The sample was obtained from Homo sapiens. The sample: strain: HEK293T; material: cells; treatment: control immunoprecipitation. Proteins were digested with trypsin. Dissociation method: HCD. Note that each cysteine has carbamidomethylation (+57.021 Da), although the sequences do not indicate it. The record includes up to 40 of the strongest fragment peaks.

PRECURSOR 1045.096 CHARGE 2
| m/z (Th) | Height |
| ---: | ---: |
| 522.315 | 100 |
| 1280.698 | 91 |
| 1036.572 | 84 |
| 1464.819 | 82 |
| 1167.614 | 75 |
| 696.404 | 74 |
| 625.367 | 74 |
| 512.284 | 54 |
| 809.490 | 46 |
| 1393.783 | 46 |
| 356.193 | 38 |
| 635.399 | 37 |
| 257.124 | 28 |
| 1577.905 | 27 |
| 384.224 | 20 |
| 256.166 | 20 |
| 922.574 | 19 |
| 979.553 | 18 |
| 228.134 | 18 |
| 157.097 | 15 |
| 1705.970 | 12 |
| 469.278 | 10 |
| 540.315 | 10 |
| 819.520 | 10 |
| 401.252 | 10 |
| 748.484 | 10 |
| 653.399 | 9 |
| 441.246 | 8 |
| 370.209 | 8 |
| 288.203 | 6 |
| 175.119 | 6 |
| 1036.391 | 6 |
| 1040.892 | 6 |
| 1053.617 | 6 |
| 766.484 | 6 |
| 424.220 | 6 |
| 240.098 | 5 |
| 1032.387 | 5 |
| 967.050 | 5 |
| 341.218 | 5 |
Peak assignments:
175.119  y1 +R
288.203  y2 +L
522.315  y4 +PH
635.399  y5 +L
748.484  y6 +I
819.520  y7 +A
979.553  y8 +C
1036.572  y9 +G
1167.614  y10 +M
1280.698  y11 +L
1393.783  y12 +I
1464.819  y13 +A
1577.905  y14 +I
1705.970  y15 +Q
967.050  y17^2 +VQ
157.097  b1 +[Carbamyl]-I
256.166  b2 +V
384.224  b3 +Q
512.284  b4 +Q
625.367  b5 +I
696.404  b6 +A
809.490  b7 +I
922.574  b8 +L
1053.617  b9 +M
228.134  int VQ
257.124  int QQ
356.193  int VQQ
370.209  int QQI
441.246  int QQIA
469.278  int VQQI
Possible identities:
#1 [Carbamyl]-IVQQIAILMGCAILPHLR	very strong, 99%
Modified residues: carbamylation on the N-terminus
Molecular formula: C93H161N27O23S2
Calculated monoisotopic mass: 2088.1700 Da
Explained intensity: 94%
Cleavages seen: 16 of 17
Species: Homo sapiens
Observed mass: 2088.177 Da
Order not shown by the fragments: P15-H16